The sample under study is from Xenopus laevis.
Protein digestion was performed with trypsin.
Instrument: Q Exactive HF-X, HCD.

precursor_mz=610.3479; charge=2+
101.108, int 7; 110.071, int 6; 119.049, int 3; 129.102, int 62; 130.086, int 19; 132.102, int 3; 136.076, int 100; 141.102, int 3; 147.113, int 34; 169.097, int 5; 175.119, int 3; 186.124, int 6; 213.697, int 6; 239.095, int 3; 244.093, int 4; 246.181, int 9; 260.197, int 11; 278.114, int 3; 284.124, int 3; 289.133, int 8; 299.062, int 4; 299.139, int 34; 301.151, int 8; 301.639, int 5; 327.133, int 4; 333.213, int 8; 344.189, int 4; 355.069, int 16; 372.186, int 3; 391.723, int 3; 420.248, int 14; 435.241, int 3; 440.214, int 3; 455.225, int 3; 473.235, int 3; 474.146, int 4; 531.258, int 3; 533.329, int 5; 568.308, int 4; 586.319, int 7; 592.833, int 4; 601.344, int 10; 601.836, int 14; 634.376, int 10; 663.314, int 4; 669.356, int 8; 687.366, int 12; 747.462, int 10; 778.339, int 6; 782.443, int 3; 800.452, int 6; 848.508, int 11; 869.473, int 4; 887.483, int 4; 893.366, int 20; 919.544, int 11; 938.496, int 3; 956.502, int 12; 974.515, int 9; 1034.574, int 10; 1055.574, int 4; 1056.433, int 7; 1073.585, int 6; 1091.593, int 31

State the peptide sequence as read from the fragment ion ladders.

Given a precursor m/z of 610.3479 and a charge of 2+, the neutral mass equals 1218.681 Da.

From the C-terminus, the y series, with water plus one proton (19.018) as its origin:
y1 147.113: +128.095 = K
y2 246.181: +99.068 = V
y3 333.213: +87.032 = S
y4 420.248: +87.035 = S
y5 533.329: +113.081 = L/I
y6 634.376: +101.047 = T
y7 747.462: +113.086 = L/I
y8 848.508: +101.046 = T
y9 919.544: +71.036 = A
y10 1034.574: +115.030 = D
y11 1091.593: +57.019 = G
Last y ion to MH+: 128.10 = K

b series, read from the N-terminus, beginning at a proton (1.007):
b2 186.124: +185.117 = a gap that could be G + K
b3 301.151: +115.027 = D
b4 372.186: +71.035 = A
b5 473.235: +101.049 = T
b6 586.319: +113.084 = L/I
b7 687.366: +101.047 = T
b8 800.452: +113.086 = L/I
b9 887.483: +87.031 = S
b10 974.515: +87.032 = S
b11 1073.585: +99.070 = V
Final b -> MH+ less water: 128.09 = K

It matches KGDATLTISSVK, which is 1218.682 Da by calculation. Telling L from I takes more than these masses.

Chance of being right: 0.99
Peak annotations: 101.108 [a1], 129.102 [y1-H2O], 130.086 [y1-NH3], 147.113 [y1], 169.097 [b2-NH3], 186.124 [b2], 244.093 [internal GDA], 246.181 [y2], 284.124 [b3-NH3], 301.151 [b3], 333.213 [y3], 344.189 [b7++], 372.186 [b4], 391.723 [b8-H2O++], 420.248 [y4], 435.241 [b9-H2O++], 455.225 [b5-H2O], 473.235 [b5], 533.329 [y5], 568.308 [b6-H2O], 586.319 [b6], 601.344 [precursor-H2O++], 601.836 [precursor-NH3++], 634.376 [y6], 669.356 [b7-H2O], 687.366 [b7], 747.462 [y7], 782.443 [b8-H2O], 800.452 [b8], 848.508 [y8], 869.473 [b9-H2O], 887.483 [b9], 919.544 [y9], 956.502 [b10-H2O], 974.515 [b10], 1034.574 [y10], 1055.574 [b11-H2O], 1073.585 [b11], 1091.593 [y11]